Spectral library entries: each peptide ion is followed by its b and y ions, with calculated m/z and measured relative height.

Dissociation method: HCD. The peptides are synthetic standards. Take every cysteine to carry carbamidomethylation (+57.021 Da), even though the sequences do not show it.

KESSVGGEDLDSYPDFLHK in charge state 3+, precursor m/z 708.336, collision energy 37
147.113: 0.18 y1, 173.092: 0.03 b3++, 258.145: 0.11 b2, 284.172: 0.70 y2, 294.653: 0.01 b6++, 345.177: 0.06 b3
378.706: 0.25 y6++, 397.256: 0.13 y3, 432.209: 0.06 b4, 531.277: 0.26 b5, 544.324: 0.28 y4, 559.254: 0.03 b11++
588.299: 0.08 b6, 645.320: 0.12 b7, 659.351: 0.16 y5, 756.404: 1.00 y6, 774.363: 0.15 b8, 889.390: 0.62 b9
919.467: 0.09 y7, 933.431: 0.02 y17++, 1002.474: 0.07 b10, 1006.499: 0.15 y8, 1117.501: 0.09 b11, 1121.526: 0.12 y9
1204.533: 0.08 b12, 1349.637: 0.02 y11

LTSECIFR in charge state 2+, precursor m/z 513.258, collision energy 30
175.119: 0.05 y1, 215.139: 0.16 b2, 298.155: 0.01 y4++, 322.187: 0.07 y2, 362.676: 0.01 y5++, 406.192: 0.02 y6++
435.271: 0.07 y3, 456.716: 0.03 y7++, 595.302: 0.24 y4, 724.345: 0.15 y5, 811.377: 1.00 y6, 912.424: 0.40 y7

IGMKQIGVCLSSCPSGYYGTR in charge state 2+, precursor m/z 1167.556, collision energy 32
175.119: 0.09 y1, 333.188: 0.09 y3, 430.248: 0.11 b4, 496.251: 0.08 y4, 558.307: 0.48 b5, 659.315: 0.04 y5
671.391: 0.30 b6, 728.412: 0.07 b7, 803.368: 0.06 y7, 827.481: 0.18 b8, 900.421: 0.41 y8, 987.511: 0.08 b9
1016.983: 0.19 y18++, 1060.452: 0.16 y9, 1100.595: 0.06 b10, 1111.014: 0.14 y20++, 1147.484: 0.21 y10, 1187.628: 0.05 b11
1234.516: 0.41 y11, 1347.600: 0.26 y12, 1507.630: 0.70 y13, 1606.699: 0.16 y14, 1663.720: 1.00 y15, 1776.804: 0.48 y16
1904.863: 0.21 y17

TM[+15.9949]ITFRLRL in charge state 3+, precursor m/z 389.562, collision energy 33
132.102: 0.06 y1, 249.090: 0.05 b2, 288.203: 0.06 y2, 352.732: 0.06 y5++, 401.287: 0.09 y3, 403.256: 1.00 y6++
459.798: 0.66 y7++, 533.315: 0.10 y8++

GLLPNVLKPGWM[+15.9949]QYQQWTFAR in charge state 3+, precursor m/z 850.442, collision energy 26
171.113: 0.21 b2, 175.119: 0.07 y1, 246.156: 0.05 y2, 284.197: 0.15 b3, 381.250: 0.01 b4, 393.224: 0.05 y3
404.709: 0.01 y6++, 468.738: 0.01 y7++, 494.272: 0.13 y4, 550.270: 0.01 y8++, 594.361: 0.06 b6, 661.868: 0.03 b12++
680.352: 0.15 y5, 707.445: 0.03 b7, 780.856: 0.01 y11++, 807.429: 0.02 b14++, 808.410: 0.18 y6, 857.893: 0.46 y13++
921.941: 0.20 y14++, 936.469: 0.23 y7, 978.483: 0.37 y15++, 1028.017: 0.15 y16++, 1028.527: 0.23 b17++, 1085.039: 0.20 y17++
1099.532: 0.13 y8, 1133.565: 1.00 y18++, 1190.107: 0.02 y19++, 1227.591: 0.08 y9, 1322.729: 0.03 b12, 1374.626: 0.02 y10
1714.779: 0.17 y13, 1842.874: 0.01 y14

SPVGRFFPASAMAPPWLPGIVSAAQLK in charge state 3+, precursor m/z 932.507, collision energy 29
147.113: 0.02 y1, 185.092: 0.01 b2, 260.197: 0.02 y2, 388.255: 0.01 y3, 444.740: 0.01 b8++, 459.293: 0.02 y4
480.259: 0.02 b9++, 492.298: 0.06 y10++, 523.775: 0.04 b10++, 530.330: 0.01 y5, 548.840: 0.01 y11++, 559.293: 0.12 b11++
617.362: 0.03 y6, 624.813: 0.05 b12++, 644.352: 0.01 b6, 660.332: 0.05 b13++, 690.406: 0.02 y13++, 708.858: 0.02 b14++
716.430: 0.03 y7, 738.932: 1.00 y14++, 757.385: 0.02 b15++, 774.451: 0.01 y15++, 791.420: 0.05 b7, 829.514: 0.01 y8
850.424: 0.02 b16++, 886.536: 0.02 y9, 888.473: 0.01 b8, 906.966: 0.04 b17++, 959.510: 0.02 b9, 983.588: 0.32 y10
1046.542: 0.02 b10, 1096.672: 0.03 y11, 1117.579: 0.06 b11, 1248.619: 0.04 b12, 1282.752: 0.02 y12, 1319.656: 0.37 b13
1379.805: 0.07 y13, 1476.857: 0.13 y14, 1547.894: 0.01 y15, 1812.925: 0.01 b17

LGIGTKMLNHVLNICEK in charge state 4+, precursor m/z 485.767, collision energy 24
147.113: 0.01 y1, 171.113: 0.08 b2, 284.197: 0.01 b3, 341.218: 0.01 b4, 355.867: 0.02 b10+++, 388.702: 0.01 y6++
388.890: 0.03 b11+++, 426.585: 0.01 b12+++, 436.186: 0.03 y3, 438.236: 0.01 y7++, 457.569: 0.01 y11+++, 464.599: 0.01 b13+++
506.766: 0.01 y8++, 533.297: 0.07 b10++, 533.950: 0.01 y13+++, 549.270: 0.02 y4, 552.957: 0.18 y14+++, 563.787: 0.01 y9++
582.832: 0.03 b11++, 590.652: 0.26 y15+++, 598.652: 0.01 b16+++, 609.659: 1.00 y16+++, 620.329: 0.03 y10++, 663.313: 0.06 y5
685.850: 0.05 y11++, 696.395: 0.03 b13++, 749.897: 0.01 y12++, 752.937: 0.01 b14++, 776.397: 0.15 y6, 800.421: 0.01 y13++
828.932: 0.04 y14++, 875.466: 0.02 y7, 928.528: 0.01 b9

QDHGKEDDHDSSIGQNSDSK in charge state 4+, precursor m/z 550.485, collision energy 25
147.113: 0.02 y1, 234.145: 0.18 y2, 275.627: 0.05 y5++, 339.656: 0.08 y6++, 349.172: 0.06 y3, 368.167: 0.19 y7++
393.155: 0.02 b10+++, 422.166: 0.05 b11+++, 424.709: 0.03 y8++, 436.204: 0.22 y4, 451.176: 0.15 b12+++, 488.871: 0.07 b13+++
507.878: 0.12 b14+++, 550.247: 0.93 y5, 550.564: 0.21 b15+++, 588.579: 0.05 b16+++, 589.229: 0.07 b10++, 617.589: 0.02 b17+++
632.745: 0.05 b11++, 676.261: 1.00 b12++, 678.305: 0.17 y6, 732.803: 0.51 b13++, 735.327: 0.48 y7, 752.811: 0.05 y14++
761.314: 0.46 b14++, 825.343: 0.23 b15++

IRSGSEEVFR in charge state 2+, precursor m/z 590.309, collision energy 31
175.119: 0.77 y1, 270.192: 0.22 b2, 322.187: 0.09 y2, 357.224: 0.05 b3, 380.185: 0.08 b7++, 421.256: 0.35 y3
533.767: 0.11 y9++, 550.298: 0.27 y4, 630.321: 0.23 b6, 679.341: 0.05 y5, 759.363: 0.67 b7, 766.373: 0.07 y6
823.394: 0.21 y7, 858.432: 0.53 b8, 910.427: 1.00 y8, 1005.500: 0.43 b9

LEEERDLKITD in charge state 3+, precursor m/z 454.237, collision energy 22
134.045: 0.06 y1, 235.092: 0.05 y2, 243.134: 0.21 b2, 430.745: 0.01 y7++, 495.267: 0.07 y8++, 507.267: 0.02 b8++
559.788: 1.00 y9++, 614.333: 0.03 b10++, 624.309: 0.84 y10++, 1013.526: 0.01 b8

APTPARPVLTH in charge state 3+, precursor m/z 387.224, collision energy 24
156.077: 0.21 y1, 169.097: 0.13 b2, 185.608: 0.01 y3++, 257.124: 0.05 y2, 270.145: 0.05 b3, 283.668: 0.01 y5++
297.672: 0.01 b6++, 361.719: 0.01 y6++, 367.198: 0.01 b4, 370.208: 0.01 y3, 395.732: 0.01 b8++, 397.238: 0.05 y7++
445.764: 1.00 y8++, 452.274: 0.01 b9++, 469.277: 0.01 y4, 496.288: 0.40 y9++, 502.798: 0.01 b10++, 544.814: 0.10 y10++
566.330: 0.01 y5, 722.431: 0.01 y6, 790.457: 0.01 b8, 793.468: 0.01 y7, 890.521: 0.02 y8, 903.541: 0.01 b9
991.568: 0.01 y9

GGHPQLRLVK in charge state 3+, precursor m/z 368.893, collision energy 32
115.050: 0.07 b2, 147.113: 0.53 y1, 246.181: 0.09 y2, 252.109: 0.87 b3, 349.162: 0.02 b4, 373.706: 0.74 b7++
378.758: 0.05 y6++, 427.285: 1.00 y7++, 430.248: 0.15 b8++, 477.220: 0.05 b5, 479.783: 0.01 b9++, 495.814: 0.04 y8++
515.366: 0.09 y4, 590.305: 0.03 b6, 628.450: 0.61 y5, 746.406: 0.04 b7, 756.509: 0.73 y6, 853.562: 0.11 y7
859.490: 0.02 b8

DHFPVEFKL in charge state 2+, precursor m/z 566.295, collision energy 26
132.102: 0.02 y1, 253.093: 1.00 b2, 260.197: 0.19 y2, 363.166: 0.01 b6++, 400.162: 0.95 b3, 407.265: 0.22 y3
436.701: 0.01 b7++, 440.252: 0.01 y7++, 497.214: 0.02 b4, 500.748: 0.07 b8++, 508.782: 0.12 y8++, 536.308: 0.06 y4
596.283: 0.09 b5, 635.376: 0.02 y5, 725.325: 0.38 b6, 732.429: 0.87 y6, 872.394: 0.52 b7, 879.497: 0.60 y7
1000.489: 0.04 b8

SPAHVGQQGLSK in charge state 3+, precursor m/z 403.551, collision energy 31
147.113: 0.45 y1, 185.092: 0.09 b2, 197.098: 0.27 b4++, 234.145: 0.66 y2, 246.632: 0.15 b5++, 256.129: 0.05 b3
275.143: 0.12 b6++, 339.172: 0.23 b7++, 347.229: 0.13 y3, 393.188: 0.98 b4, 403.201: 0.27 b8++, 404.250: 0.62 y4
431.712: 0.26 b9++, 477.262: 0.53 y9++, 492.257: 0.17 b5, 512.780: 0.15 y10++, 532.309: 0.22 y5, 549.278: 0.16 b6
660.367: 0.12 y6, 677.337: 0.17 b7, 717.389: 1.00 y7, 816.457: 0.41 y8, 862.417: 0.15 b9